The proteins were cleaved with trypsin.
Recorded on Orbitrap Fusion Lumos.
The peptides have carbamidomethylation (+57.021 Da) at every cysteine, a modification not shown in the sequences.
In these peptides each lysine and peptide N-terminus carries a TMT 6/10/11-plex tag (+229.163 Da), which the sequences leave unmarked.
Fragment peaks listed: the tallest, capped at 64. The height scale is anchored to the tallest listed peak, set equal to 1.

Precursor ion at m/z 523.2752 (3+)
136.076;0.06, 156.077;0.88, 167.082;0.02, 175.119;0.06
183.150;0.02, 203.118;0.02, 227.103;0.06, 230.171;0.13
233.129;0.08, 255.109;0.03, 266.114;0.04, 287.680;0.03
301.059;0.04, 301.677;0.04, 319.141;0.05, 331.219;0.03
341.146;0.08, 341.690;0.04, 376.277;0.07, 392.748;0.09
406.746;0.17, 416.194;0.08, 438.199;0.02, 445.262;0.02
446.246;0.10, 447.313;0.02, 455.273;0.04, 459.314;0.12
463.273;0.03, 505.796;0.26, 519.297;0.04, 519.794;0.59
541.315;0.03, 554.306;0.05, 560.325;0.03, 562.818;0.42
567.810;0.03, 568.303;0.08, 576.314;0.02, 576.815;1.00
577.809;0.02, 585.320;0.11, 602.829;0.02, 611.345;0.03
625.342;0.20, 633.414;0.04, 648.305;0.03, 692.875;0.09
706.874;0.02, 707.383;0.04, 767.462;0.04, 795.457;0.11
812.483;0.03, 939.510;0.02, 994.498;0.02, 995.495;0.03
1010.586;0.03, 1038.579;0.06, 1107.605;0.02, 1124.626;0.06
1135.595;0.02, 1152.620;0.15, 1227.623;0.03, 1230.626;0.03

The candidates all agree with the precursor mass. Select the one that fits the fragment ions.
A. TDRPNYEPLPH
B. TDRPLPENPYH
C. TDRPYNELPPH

Option B.

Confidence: 99%
What each peak is: y1 = 156.077; y2 = 319.141; y3 = 416.194; b1 = 331.219; b2 = 446.246; b3++ = 301.677; b5 = 812.483; b5++ = 406.746; b6++ = 455.273; b7 = 1038.579; b7++ = 519.794; b8 = 1152.620; b8++ = 576.815; b9++ = 625.342; b10++ = 706.874; b3-NH3 = 585.320; b4-NH3++ = 341.690; b5-NH3 = 795.457; b8-NH3 = 1135.595; b8-H2O++ = 567.810; b8-NH3++ = 568.303; a7 = 1010.586; a8 = 1124.626; int. PE = 227.103; int. PEN = 341.146; int. PENP = 438.199; imm Y = 136.076; whole tag = 230.171